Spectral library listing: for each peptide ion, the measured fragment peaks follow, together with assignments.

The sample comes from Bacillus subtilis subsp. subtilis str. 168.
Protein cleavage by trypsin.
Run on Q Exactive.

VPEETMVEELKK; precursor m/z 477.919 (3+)
<101.072, 0.07>,
<102.055, 0.18> "E immonium",
<104.053, 0.25> "M immonium",
<110.071, 0.18>,
<120.081, 0.40>,
<129.102, 1.00> "y1-H2O",
<130.086, 0.29> "y1-NH3",
<136.076, 0.11>,
<138.091, 0.07>,
<147.113, 0.36> "y1",
<158.092, 0.04>,
<169.133, 0.09> "a2",
<173.128, 0.06>,
<175.120, 0.22>,
<185.093, 0.04>,
<192.068, 0.06>,
<197.128, 0.14> "b2",
<199.108, 0.25>,
<199.181, 0.08>,
<201.123, 0.09>,
<205.099, 0.04>,
<210.428, 0.04>,
<210.452, 0.16>,
<222.025, 0.07>,
<223.109, 0.06>,
<227.102, 0.24>,
<229.119, 0.08>,
<231.097, 0.09>,
<234.144, 0.06>,
<240.037, 0.07>,
<241.081, 0.05>,
<242.185, 0.12>,
<259.092, 0.16>,
<275.207, 0.17> "y2",
<288.137, 0.05>,
<288.203, 0.14>,
<294.149, 0.05>,
<305.161, 0.05>,
<314.687, 0.05> "y5-H2O 2+",
<356.146, 0.30> "int PEE",
<388.291, 0.11> "y3",
<401.288, 0.07>,
<439.181, 0.07>,
<444.898, 0.05> "y11 3+",
<457.193, 0.19> "int PEET",
<460.200, 0.06>,
<493.247, 0.06>,
<512.234, 0.08>,
<514.366, 0.08>,
<517.331, 0.13> "y4",
<538.246, 0.06> "b5-H2O",
<556.260, 0.08> "b5",
<570.229, 0.07>,
<588.232, 0.14> "int PEETM",
<591.291, 0.05>,
<628.366, 0.08> "y5-H2O",
<633.343, 0.05>,
<646.377, 0.31> "y5",
<687.300, 0.10> "b6",
<745.444, 0.11> "y6",
<855.451, 0.04>,
<974.361, 0.04>,
<1106.572, 0.05> "y9",
<1235.602, 0.04>
Confidence: confident, 99%